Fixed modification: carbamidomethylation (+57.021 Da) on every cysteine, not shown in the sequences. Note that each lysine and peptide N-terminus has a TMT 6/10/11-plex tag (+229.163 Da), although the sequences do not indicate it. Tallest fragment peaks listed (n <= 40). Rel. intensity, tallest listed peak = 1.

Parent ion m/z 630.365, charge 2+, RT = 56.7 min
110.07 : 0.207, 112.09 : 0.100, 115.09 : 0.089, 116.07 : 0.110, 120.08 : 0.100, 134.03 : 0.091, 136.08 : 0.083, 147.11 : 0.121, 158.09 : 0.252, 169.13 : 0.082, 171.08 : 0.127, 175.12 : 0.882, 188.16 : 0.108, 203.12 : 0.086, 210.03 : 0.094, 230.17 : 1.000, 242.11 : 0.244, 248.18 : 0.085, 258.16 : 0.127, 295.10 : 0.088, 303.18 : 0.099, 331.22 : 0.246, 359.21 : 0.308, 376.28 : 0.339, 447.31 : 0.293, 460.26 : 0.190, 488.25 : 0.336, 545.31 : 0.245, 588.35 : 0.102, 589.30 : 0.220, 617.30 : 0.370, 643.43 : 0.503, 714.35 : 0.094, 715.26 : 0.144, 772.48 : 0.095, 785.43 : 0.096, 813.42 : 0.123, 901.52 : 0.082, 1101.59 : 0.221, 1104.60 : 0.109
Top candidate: EEEPVAK, 99%
Chemical formula: C50[13C]8H96N10[15N]2O18
Backbone bonds with an ion: 6 of 6
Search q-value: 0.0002
Protein: Abasic site processing protein HMCES (HMCES, Q96FZ2)
Protein's organism: Homo sapiens
Measured neutral mass: 1258.715 Da
Order taken from the database: none
Interpreted peaks: {"y1": 376.28, "y2": 447.31, "y4": 643.43, "y5": 772.48, "y6": 901.52, "b1": 359.21, "b2": 488.25, "b3": 617.30, "b4": 714.35, "b5": 813.42, "a1": 331.22, "a2": 460.26, "a3": 589.30, "a5": 785.43, "whole tag": 230.17}

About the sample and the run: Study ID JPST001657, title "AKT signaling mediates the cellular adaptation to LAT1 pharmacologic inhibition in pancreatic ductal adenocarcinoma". The sample derives from Homo sapiens. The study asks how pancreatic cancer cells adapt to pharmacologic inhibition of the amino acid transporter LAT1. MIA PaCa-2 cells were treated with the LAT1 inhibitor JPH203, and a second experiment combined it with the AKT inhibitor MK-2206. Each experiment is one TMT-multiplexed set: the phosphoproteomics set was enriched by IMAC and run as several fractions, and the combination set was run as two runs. The peptides result from digestion with trypsin. Acquisition was done on Q Exactive.